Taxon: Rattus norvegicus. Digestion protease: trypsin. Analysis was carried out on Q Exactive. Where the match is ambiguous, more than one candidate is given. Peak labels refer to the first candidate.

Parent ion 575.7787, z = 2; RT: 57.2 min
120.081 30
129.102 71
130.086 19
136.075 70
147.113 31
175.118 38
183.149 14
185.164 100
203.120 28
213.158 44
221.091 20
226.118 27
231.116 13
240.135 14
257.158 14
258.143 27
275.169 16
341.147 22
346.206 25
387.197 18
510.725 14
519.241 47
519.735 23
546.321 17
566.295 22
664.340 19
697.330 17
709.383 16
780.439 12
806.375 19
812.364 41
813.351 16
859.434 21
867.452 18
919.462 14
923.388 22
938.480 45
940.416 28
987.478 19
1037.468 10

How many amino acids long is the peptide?
10 residues.

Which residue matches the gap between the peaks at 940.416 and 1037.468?
They sit 97.052 apart, and that matches proline (P) (residue mass 97.053).

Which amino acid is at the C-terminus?
Lysine, written K.

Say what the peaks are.
y1-H2O (129.102); y9^2 (519.241); y7 (812.364); y1 (147.113); imm(F) (120.081); y8 (940.416); y2-NH3 (258.143); y8-NH3 (923.388); y5 (566.295); int. PQD (341.147); y1-NH3 (130.086); y6 (697.330); y2 (275.169); a2 (183.149); y9-NH3^2 (510.725); y2-H2O (257.158); y9 (1037.468)

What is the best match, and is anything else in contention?
LPQDMSGFQK
Assignment confidence: 0.99

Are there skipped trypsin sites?
No.

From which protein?
Complement component receptor 1-like protein (Cr1l, Q63135), residues 359 to 368 (shared; other genes: 2).

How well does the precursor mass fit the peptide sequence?
Since the calculated m/z is 575.7817, the error works out to -5.2 ppm.